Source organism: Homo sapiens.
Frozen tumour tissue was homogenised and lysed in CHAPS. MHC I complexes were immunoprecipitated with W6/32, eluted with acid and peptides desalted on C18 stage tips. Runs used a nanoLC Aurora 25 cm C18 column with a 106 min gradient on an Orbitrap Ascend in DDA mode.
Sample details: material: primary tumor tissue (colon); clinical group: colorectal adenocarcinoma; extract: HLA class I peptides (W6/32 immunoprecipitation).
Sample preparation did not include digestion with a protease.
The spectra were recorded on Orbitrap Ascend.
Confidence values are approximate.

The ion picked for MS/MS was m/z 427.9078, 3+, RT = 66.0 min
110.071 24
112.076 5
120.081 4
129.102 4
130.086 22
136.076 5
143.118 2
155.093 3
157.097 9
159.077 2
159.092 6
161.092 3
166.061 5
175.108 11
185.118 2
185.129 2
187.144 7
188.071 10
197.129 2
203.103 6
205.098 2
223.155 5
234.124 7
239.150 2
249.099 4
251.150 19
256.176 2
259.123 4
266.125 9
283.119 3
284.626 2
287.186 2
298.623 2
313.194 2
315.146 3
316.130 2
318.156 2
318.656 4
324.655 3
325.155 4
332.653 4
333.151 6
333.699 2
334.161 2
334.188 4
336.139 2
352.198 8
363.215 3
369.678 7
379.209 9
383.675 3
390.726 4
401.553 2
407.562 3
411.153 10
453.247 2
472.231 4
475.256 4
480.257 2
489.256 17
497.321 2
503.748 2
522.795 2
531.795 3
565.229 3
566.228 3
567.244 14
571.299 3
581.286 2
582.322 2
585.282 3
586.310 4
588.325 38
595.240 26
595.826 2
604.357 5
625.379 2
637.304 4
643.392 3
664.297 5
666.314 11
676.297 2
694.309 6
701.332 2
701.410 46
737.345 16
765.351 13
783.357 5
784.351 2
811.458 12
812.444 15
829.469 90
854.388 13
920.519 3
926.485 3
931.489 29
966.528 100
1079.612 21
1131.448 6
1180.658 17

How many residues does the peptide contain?
It has 10 residues.

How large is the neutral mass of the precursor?
Computed: 1280.702 Da. Method: (m/z − 1.00728) × 3.

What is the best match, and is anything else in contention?
TTIHQIVRQW (99%)

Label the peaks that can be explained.
immonium H at 110.071; immonium W at 159.092; a2 at 175.108; b2 at 203.103; y1 at 205.098; internal IH-CO at 223.155; internal IH at 251.150; internal VR at 256.176; internal HQ at 266.125; y2-H2O at 315.146; y2-NH3 at 316.130; internal TIH-H2O at 334.188; internal TIH at 352.198; internal IHQ at 379.209; b4 at 453.247; y3-NH3 at 472.231; y7-NH3²⁺ at 475.256; internal TIHQ at 480.257; y3 at 489.256; internal QIVR at 497.321; y8-NH3²⁺ at 531.795; y4-NH3 at 571.299; y9-NH3²⁺ at 582.322; y4 at 588.325; y5 at 701.410; y6-NH3 at 812.444; y6 at 829.469; y7 at 966.528; y8 at 1079.612; y9 at 1180.658

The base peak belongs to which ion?
m/z 966.528 is identified as y7, representing the last 7 residues (HQIVRQW), charge 1+.

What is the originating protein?
Multifunctional procollagen lysine hydroxylase and glycosyltransferase LH3 (PLOD3, O60568), residues 174 to 183.

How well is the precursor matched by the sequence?
Error in ppm: +2.0 (calculated m/z 427.9069).

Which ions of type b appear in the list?
b2 and b4.